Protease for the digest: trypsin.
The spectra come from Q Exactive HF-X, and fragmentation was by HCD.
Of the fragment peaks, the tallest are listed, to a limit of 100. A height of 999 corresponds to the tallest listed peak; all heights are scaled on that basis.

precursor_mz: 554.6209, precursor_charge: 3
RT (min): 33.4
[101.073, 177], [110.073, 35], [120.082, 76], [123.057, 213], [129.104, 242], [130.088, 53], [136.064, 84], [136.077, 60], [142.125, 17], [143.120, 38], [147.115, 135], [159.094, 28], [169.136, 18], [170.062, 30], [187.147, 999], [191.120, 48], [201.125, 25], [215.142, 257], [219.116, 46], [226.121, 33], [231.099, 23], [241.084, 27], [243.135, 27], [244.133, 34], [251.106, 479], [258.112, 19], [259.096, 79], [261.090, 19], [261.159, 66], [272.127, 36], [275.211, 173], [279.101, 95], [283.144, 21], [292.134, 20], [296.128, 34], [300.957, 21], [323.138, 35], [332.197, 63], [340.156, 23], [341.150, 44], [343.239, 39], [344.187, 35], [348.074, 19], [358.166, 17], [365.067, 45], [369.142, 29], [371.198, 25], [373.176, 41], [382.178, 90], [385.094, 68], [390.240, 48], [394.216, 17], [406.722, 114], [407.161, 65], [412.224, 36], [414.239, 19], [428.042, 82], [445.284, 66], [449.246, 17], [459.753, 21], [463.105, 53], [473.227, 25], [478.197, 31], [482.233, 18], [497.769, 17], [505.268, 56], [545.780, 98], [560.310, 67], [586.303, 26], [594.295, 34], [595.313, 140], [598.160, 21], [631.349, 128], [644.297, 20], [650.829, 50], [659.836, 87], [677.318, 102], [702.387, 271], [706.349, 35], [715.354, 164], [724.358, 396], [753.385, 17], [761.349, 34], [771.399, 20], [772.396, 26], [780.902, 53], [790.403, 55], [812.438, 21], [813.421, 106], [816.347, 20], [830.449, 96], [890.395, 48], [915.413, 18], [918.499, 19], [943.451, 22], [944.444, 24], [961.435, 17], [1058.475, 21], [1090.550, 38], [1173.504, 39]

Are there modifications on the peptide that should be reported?
Nope.

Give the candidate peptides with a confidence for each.
TLEEVGDKLGDDDKK - very high

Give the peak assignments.
187.147 [a2]; 724.358 [y13++]; 215.142 [b2]; 129.104 [y1-H2O]; 275.211 [y2]; 715.354 [y13-H2O++]; 595.313 [y11++]; 147.115 [y1]; 677.318 [y6]; 545.780 [y10++]; 659.836 [y12++]; 259.096 [int EE]; 505.268 [y4]; 790.403 [y7]; 780.902 [y14++]; 130.088 [y1-NH3]; 650.829 [y12-H2O++]; 390.240 [y3]; 1090.550 [y10]; 272.127 [int VGD]; 344.187 [b3]; 244.133 [y4-H2O++]; 243.135 [int LE]; 241.084 [int EE-H2O]; 586.303 [y11-H2O++]; 772.396 [y7-H2O]; 473.227 [b4]; 340.156 [int EEV-H2O]; 231.099 [int EE-CO]; 459.753 [y8++]; 918.499 [y8]; 414.239 [int GDKL]; 358.166 [int EEV]
Likely co-fragmented peptide: DYQAADLANK (2+), giving 261.159 [y2]; 279.101 [b2]; 332.197 [y3]; 407.161 [b3]; 445.284 [y4]; 478.197 [b4]; 560.310 [y5]; 631.349 [y6]; 702.387 [y7]; 830.449 [y8]